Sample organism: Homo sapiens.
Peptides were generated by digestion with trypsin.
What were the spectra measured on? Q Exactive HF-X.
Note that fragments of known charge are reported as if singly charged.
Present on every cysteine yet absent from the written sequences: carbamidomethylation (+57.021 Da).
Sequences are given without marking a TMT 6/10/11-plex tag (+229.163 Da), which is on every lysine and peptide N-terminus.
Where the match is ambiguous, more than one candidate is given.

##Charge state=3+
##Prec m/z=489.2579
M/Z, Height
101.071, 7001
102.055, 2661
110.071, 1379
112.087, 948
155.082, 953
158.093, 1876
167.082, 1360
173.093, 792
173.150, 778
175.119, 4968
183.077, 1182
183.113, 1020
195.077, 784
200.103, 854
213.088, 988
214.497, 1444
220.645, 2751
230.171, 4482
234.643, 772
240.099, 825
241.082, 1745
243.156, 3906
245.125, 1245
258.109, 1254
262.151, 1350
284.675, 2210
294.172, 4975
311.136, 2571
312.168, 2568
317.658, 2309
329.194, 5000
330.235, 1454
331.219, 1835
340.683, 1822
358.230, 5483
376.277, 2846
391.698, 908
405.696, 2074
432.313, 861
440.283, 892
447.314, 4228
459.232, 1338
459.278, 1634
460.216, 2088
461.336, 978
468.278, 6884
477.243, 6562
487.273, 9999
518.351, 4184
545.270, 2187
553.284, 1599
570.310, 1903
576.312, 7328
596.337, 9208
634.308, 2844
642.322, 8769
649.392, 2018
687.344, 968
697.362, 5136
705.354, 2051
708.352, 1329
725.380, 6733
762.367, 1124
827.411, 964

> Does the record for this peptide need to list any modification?
None.

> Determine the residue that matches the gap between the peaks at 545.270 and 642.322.
Taking the difference yields 97.052, in agreement with proline (P), residue mass 97.053.

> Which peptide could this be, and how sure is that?
1. THQEVPSEPGR	0.99

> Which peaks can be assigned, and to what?
* 101.071 = imm Q
* 102.055 = imm E
* 110.071 = imm H
* 112.087 = imm R-NH3
* 158.093 = y1-NH3
* 175.119 = y1
* 230.171 = intact tag
* 234.643 = b2 2+
* 312.168 = y3-NH3
* 329.194 = y3
* 331.219 = b1
* 440.283 = a2
* 468.278 = b2
* 545.270 = y5
* 596.337 = b3
* 642.322 = y6
* 708.352 = b4-NH3
* 725.380 = b4